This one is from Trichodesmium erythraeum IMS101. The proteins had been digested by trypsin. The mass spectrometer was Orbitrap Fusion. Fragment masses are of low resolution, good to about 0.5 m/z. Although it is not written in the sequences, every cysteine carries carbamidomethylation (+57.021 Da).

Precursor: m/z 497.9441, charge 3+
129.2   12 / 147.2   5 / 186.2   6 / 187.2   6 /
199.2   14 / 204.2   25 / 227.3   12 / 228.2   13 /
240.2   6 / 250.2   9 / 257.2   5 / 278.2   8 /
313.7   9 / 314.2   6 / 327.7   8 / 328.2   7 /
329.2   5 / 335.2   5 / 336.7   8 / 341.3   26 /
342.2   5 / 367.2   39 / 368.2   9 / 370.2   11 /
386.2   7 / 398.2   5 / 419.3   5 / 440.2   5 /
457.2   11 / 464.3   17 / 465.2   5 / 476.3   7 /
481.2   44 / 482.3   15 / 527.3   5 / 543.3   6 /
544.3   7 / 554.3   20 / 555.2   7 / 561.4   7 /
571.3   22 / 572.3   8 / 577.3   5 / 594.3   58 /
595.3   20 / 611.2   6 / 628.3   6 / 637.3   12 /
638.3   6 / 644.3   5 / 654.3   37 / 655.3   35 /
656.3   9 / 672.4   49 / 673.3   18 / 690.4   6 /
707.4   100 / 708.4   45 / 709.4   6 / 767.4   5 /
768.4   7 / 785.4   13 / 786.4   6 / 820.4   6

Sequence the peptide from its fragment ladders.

A precursor at m/z 497.9441 with charge 3+ means a neutral mass of 1490.810 Da.

Reading the y ions from the C-terminus, with water plus a proton (19.018) as the start:
y1 147.2: +128.2 = K/Q
y2 204.2: +57.0 = G
y3 367.2: +163.0 = Y
y4 481.2: +114.0 = N
y5 594.3: +113.1 = L/I
y6 707.4: +113.1 = L/I
y7 820.4: +113.0 = L/I
Gap from the last y ion to MH+: 671.4 = residues not identified by this step

For the b series, read from the N-terminus and start from a proton (1.007):
b2 257.2: +256.2 = maybe K/Q + K/Q
b3 386.2: +129.0 = E
b4 457.2: +71.0 = A
b5 571.3: +114.1 = N
b6 672.4: +101.1 = T
b7 785.4: +113.0 = L/I

Result: (256.2 Da)EANTLLLNYG(K/Q), incomplete where a mass is shown. Leu and Ile weigh the same, so both are written L.

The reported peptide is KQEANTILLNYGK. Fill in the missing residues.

KQ weighs 256.154, for the gap of 256.2.
Peptide mass: 1490.809 Da (calculated).

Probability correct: 99%
Matched peaks: 129.2 (b2++ or y1-H2O) | 147.2 (y1) | 204.2 (y2) | 240.2 (b2-NH3) | 257.2 (b2) | 327.7 (b6-H2O++) | 336.7 (b6++) | 367.2 (y3) | 386.2 (b3) | 440.2 (b4-NH3) | 457.2 (b4) | 464.3 (y4-NH3) | 465.2 (y4-NH3 13C) | 481.2 (y4) | 482.3 (y4 13C) | 543.3 (a5) | 571.3 (b5) | 572.3 (b5 13C) | 577.3 (y5-NH3) | 594.3 (y5) | 595.3 (y5 13C) | 654.3 (b6-H2O) | 672.4 (b6) | 690.4 (y6-NH3) | 707.4 (y6) | 708.4 (y6 13C) | 767.4 (b7-H2O) | 768.4 (b7-NH3) | 785.4 (b7) | 786.4 (b7 13C) | 820.4 (y7)